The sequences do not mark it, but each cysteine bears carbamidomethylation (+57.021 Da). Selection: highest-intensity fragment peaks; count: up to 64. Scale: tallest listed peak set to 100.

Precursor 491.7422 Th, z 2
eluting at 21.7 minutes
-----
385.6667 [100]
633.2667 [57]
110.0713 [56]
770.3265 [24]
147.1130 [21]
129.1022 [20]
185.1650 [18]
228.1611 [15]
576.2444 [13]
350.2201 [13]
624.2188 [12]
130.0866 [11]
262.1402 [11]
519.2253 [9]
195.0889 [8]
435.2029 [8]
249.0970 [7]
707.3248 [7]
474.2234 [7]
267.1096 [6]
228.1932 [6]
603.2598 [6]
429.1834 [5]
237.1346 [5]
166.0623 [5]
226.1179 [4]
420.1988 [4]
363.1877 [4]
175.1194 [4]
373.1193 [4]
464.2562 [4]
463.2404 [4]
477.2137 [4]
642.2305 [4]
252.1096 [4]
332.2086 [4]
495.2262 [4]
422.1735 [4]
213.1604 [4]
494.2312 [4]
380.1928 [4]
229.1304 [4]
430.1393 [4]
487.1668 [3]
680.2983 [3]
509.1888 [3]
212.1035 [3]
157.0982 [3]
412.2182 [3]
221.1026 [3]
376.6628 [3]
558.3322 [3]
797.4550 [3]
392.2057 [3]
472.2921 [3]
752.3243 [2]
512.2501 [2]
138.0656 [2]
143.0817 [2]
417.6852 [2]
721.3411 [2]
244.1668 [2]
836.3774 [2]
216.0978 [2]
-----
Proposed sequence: LVHGGPCDK
How sure: 99%
Also possible: none
Mods: only the fixed ones
Elemental formula: C41H67N13O13S
Calculated mass: 981.4702 Da
Precursor mass error: -0.4 ppm
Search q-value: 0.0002
Taxon: Homo sapiens
Residues whose order the peaks leave open: none
Peak identities: 110.07 Imm-H | 129.10 y1-H2O | 130.09 y1-NH3 | 147.11 y1 | 185.17 a2 | 195.09 internal HG | 212.10 internal GGP | 213.16 b2 | 237.13 internal VH | 252.11 internal HGG | 262.14 y2 | 332.21 b3-H2O | 350.22 b3 | 373.12 internal PCD | 376.66 y7-H2O 2+ | 385.67 y7 2+ | 422.17 y3 | 430.14 internal GPCD | 435.20 y8 2+ | 464.26 b5 | 519.23 y4 | 576.24 y5 | 633.27 y6 | 721.34 b7 | 752.32 y7-H2O | 770.33 y7 | 836.38 b8

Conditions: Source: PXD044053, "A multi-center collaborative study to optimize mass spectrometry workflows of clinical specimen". The sample was taken from Homo sapiens. Enzyme: trypsin. Fragmentation was carried out by HCD.